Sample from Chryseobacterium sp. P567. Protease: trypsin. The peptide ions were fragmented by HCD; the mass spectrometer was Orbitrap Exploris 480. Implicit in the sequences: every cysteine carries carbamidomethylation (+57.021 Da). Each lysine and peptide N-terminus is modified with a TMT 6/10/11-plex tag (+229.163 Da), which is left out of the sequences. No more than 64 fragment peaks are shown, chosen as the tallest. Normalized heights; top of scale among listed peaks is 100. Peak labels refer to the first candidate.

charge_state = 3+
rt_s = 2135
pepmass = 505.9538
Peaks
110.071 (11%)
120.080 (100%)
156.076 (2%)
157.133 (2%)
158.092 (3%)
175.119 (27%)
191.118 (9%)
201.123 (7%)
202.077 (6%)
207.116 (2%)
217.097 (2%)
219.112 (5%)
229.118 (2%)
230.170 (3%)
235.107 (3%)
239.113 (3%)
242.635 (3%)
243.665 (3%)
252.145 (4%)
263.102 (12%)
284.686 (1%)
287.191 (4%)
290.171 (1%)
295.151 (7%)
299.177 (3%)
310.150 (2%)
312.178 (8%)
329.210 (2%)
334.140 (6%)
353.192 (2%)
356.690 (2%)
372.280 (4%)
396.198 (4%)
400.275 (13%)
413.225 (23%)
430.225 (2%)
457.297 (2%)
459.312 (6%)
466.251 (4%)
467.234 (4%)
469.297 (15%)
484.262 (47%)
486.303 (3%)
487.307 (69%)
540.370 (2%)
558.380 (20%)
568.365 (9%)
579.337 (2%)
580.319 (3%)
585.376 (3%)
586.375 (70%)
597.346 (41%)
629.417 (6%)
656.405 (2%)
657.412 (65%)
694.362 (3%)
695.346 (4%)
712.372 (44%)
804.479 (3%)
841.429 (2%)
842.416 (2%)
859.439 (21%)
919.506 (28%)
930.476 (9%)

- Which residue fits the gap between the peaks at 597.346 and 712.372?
  A gap of 115.026 fits aspartate (D), residue mass 115.027.

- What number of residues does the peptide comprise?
  Peptide length = 12 residues.

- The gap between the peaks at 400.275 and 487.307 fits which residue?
  The peaks are 87.032 apart, matching serine (S) with residue mass 87.032.

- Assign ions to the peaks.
  175.119 [y1]; 312.178 [y2]; 413.225 [y3]; 207.116 [y3²⁺]; 484.262 [y4]; 242.635 [y4²⁺]; 597.346 [y5]; 299.177 [y5²⁺]; 712.372 [y6]; 356.690 [y6²⁺]; 859.439 [y7]; 430.225 [y7²⁺]; 930.476 [y8]; 287.191 [b1]; 400.275 [b2]; 487.307 [b3]; 586.375 [b4]; 657.412 [b5]; 804.479 [b6]; 919.506 [b7]; 158.092 [y1-NH3]; 295.151 [y2-NH3]; 396.198 [y3-NH3]; 466.251 [y4-H2O]; 467.234 [y4-NH3]; 579.337 [y5-H2O]; 580.319 [y5-NH3]; 290.171 [y5-H2O²⁺]; 694.362 [y6-H2O]; 695.346 [y6-NH3]; 841.429 [y7-H2O]; 842.416 [y7-NH3]; 469.297 [b3-H2O]; 568.365 [b4-H2O]; 372.280 [a2]; 459.312 [a3]; 558.380 [a4]; 629.417 [a5]; 191.118 [internal AF-CO]; 201.123 [internal LS]; 219.112 [internal AF]; 229.118 [internal DL]; 235.107 [internal FD-CO]; 239.113 [internal TH]; 263.102 [internal FD]; 310.150 [internal ATH]; 334.140 [internal AFD]; 110.071 [Imm-H]; 120.080 [Imm-F]; 230.170 [whole tag]

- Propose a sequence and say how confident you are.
  GLSVAFDLATHR
P(correct): 0.99
Close rivals: none

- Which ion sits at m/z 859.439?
  The peak at m/z 859.439 is assigned to y7, which represents the last 7 residues (FDLATHR), charge 1+.